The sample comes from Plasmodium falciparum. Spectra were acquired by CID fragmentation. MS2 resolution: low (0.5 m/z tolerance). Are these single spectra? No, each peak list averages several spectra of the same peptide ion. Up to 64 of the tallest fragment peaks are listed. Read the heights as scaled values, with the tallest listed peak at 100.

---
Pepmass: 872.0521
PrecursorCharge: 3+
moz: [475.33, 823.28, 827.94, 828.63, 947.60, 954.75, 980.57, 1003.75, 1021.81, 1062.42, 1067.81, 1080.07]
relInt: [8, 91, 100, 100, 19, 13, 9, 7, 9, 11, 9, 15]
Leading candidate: NDNHKEIEKYNS[Phospho]DTENKDVNK, 70%; or NDNHKEIEKY[Phospho]NSDTENKDVNK, 15%; or NDNHKEIEKYNSDT[Phospho]ENKDVNK, 5%
The site of the modification is ambiguous.
Annotated peaks, taking the likeliest candidate:
| m/z | ion |
|---|---|
| 475.33 | y4 |
| 947.60 | y8 |
| 1062.42 | y9 |
| 1003.75 | y16 2+ |
| 1067.81 | y17 2+ |
| 980.57 | b8 |
| 954.75 | y16-H3PO4 2+ |
| 1021.81 | b17-H3PO4 2+ |